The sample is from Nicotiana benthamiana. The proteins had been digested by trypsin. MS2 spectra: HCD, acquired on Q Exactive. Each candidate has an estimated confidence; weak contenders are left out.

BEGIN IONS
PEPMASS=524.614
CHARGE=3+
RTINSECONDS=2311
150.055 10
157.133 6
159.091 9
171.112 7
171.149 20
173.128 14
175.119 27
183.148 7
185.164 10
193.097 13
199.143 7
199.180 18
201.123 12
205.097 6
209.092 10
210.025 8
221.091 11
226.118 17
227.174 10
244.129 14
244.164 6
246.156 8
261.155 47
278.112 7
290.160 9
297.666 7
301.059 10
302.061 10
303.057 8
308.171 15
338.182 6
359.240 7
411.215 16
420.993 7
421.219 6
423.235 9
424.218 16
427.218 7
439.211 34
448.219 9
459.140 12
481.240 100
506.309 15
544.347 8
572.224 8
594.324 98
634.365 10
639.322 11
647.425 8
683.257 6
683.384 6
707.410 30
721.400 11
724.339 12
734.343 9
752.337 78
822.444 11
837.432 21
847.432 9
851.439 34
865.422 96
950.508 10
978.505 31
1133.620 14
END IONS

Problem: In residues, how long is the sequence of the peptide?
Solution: A total of 14 residues.

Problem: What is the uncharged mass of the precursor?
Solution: Applying (m/z − 1.00728) × 3 yields 1570.820 Da.

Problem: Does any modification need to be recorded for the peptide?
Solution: None.

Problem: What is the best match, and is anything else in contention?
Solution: MGLHPSEIIIGYNK
Assignment confidence: high, 99%

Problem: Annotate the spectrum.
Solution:
m/z 171.112: int GL
m/z 193.097: int GY-CO
m/z 199.180: int II-CO
m/z 221.091: int GY
m/z 227.174: int II
m/z 244.129: y2-NH3
m/z 261.155: y2
m/z 278.112: int YN
m/z 297.666: y5(2+)
m/z 308.171: int GLH
m/z 411.215: a4
m/z 424.218: y3
m/z 427.218: int PSEI
m/z 439.211: b4
m/z 448.219: int IGYN
m/z 481.240: y4
m/z 594.324: y5
m/z 683.384: y12-H2O(2+)
m/z 707.410: y6
m/z 724.339: a7
m/z 752.337: b7
m/z 837.432: a8
m/z 865.422: b8
m/z 950.508: a9
m/z 978.505: b9
m/z 1133.620: y10

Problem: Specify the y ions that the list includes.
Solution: y2, y3, y4, y5, y6 and y10.

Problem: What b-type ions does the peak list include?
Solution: b4, b7, b8 and b9.